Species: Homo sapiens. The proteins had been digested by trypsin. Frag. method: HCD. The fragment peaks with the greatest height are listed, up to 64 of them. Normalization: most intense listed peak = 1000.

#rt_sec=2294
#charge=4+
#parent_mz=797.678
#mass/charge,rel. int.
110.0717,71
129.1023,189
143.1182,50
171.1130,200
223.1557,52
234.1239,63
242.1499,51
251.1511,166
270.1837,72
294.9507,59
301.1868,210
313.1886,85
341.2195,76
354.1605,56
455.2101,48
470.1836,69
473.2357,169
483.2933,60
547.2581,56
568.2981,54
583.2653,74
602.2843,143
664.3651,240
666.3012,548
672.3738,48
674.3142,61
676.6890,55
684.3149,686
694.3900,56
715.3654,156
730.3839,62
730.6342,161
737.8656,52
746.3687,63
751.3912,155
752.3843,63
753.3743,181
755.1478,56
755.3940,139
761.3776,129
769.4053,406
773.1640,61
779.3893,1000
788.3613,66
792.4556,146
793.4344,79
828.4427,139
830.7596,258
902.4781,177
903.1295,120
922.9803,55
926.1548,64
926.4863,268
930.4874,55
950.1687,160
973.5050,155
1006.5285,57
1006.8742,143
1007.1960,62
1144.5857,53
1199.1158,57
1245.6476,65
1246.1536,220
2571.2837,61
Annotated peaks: y6 = 664.3651, y7 = 792.4556, y11(2+) = 672.3738, y17(3+) = 676.6890, y21(2+) = 1245.6476, y21(3+) = 830.7596, y23(3+) = 902.4781, y24(3+) = 926.1548, y26(3+) = 973.5050, y26(4+) = 730.3839, y27(3+) = 1006.5285, y27(4+) = 755.1478, b2 = 171.1130, b3 = 270.1837, b4 = 341.2195, b6 = 483.2933, b18(2+) = 922.9803, b16-NH3(2+) = 828.4427, a2 = 143.1182, precursor-NH3(4+) = 793.4344, int AVA = 242.1499, int SKP = 313.1886, immonium H = 110.0717, y26(4+) 13C = 730.6342, y27(4+) 13C = 755.3940
First choice: VAVAAASKPHVEIRQDGDQFYIKTSTTVR
How sure: fairly high
Modified residues: none
Matched intensity: 29%
Organism: Homo sapiens
Neutral mass: 3186.683 Da